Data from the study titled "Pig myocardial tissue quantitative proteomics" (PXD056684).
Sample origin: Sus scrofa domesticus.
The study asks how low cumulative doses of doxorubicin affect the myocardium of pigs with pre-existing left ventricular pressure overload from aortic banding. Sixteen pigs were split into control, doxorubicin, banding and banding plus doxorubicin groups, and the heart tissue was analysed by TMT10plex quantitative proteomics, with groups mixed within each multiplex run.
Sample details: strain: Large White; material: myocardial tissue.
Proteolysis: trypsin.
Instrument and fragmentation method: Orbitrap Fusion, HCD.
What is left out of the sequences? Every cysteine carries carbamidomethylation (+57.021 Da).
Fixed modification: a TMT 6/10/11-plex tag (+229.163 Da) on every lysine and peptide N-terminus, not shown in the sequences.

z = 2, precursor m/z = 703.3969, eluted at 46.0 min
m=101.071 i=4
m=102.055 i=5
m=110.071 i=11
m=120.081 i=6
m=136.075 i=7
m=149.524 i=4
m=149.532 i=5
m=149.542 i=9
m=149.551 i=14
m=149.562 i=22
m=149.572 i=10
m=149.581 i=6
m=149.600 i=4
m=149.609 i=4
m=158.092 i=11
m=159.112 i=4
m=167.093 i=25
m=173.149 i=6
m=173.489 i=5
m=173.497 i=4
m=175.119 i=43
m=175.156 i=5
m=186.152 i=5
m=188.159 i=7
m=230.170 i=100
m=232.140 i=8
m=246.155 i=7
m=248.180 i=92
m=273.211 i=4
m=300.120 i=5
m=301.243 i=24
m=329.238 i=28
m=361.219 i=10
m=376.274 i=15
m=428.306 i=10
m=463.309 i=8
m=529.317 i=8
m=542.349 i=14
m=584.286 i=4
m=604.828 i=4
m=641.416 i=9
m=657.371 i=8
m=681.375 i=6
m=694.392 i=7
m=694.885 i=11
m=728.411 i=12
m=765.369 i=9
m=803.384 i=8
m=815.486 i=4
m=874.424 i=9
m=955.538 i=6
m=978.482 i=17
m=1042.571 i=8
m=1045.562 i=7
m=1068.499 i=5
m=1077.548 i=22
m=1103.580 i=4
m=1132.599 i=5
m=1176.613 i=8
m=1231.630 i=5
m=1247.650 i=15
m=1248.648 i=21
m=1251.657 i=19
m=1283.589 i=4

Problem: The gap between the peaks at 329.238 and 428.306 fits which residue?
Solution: gap=99.068; residue=valine (V); residue mass=99.068

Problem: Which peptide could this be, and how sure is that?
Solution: VVNVSSTESVR (very strong)

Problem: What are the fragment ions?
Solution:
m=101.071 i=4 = n/a
m=102.055 i=5 = imm. E
m=110.071 i=11 = n/a
m=120.081 i=6 = n/a
m=136.075 i=7 = n/a
m=149.524 i=4 = n/a
m=149.532 i=5 = n/a
m=149.542 i=9 = n/a
m=149.551 i=14 = n/a
m=149.562 i=22 = n/a
m=149.572 i=10 = n/a
m=149.581 i=6 = n/a
m=149.600 i=4 = n/a
m=149.609 i=4 = n/a
m=158.092 i=11 = y1-NH3
m=159.112 i=4 = n/a
m=167.093 i=25 = n/a
m=173.149 i=6 = n/a
m=173.489 i=5 = n/a
m=173.497 i=4 = n/a
m=175.119 i=43 = y1
m=175.156 i=5 = n/a
m=186.152 i=5 = n/a
m=188.159 i=7 = n/a
m=230.170 i=100 = intact tag
m=232.140 i=8 = n/a
m=246.155 i=7 = n/a
m=248.180 i=92 = n/a
m=273.211 i=4 = n/a
m=300.120 i=5 = n/a
m=301.243 i=24 = a1
m=329.238 i=28 = b1
m=361.219 i=10 = y3
m=376.274 i=15 = n/a
m=428.306 i=10 = b2
m=463.309 i=8 = n/a
m=529.317 i=8 = n/a
m=542.349 i=14 = b3
m=584.286 i=4 = n/a
m=604.828 i=4 = n/a
m=641.416 i=9 = b4
m=657.371 i=8 = n/a
m=681.375 i=6 = n/a
m=694.392 i=7 = precursor-H2O++
m=694.885 i=11 = precursor-NH3++
m=728.411 i=12 = n/a
m=765.369 i=9 = y7
m=803.384 i=8 = n/a
m=815.486 i=4 = b6
m=874.424 i=9 = n/a
m=955.538 i=6 = n/a
m=978.482 i=17 = y9
m=1042.571 i=8 = n/a
m=1045.562 i=7 = b8
m=1068.499 i=5 = n/a
m=1077.548 i=22 = y10
m=1103.580 i=4 = n/a
m=1132.599 i=5 = b9
m=1176.613 i=8 = n/a
m=1231.630 i=5 = n/a
m=1247.650 i=15 = n/a
m=1248.648 i=21 = n/a
m=1251.657 i=19 = n/a
m=1283.589 i=4 = n/a

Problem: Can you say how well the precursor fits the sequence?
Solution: Theory gives m/z 703.3961; the error is then +1.2 ppm.

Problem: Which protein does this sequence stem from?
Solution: Carbonyl reductase (NADPH) (A0A481BPQ4), residues 135 to 145; it is shared, with other genes numbering 7.

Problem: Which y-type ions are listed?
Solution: y1, y3, y7, y9 and y10.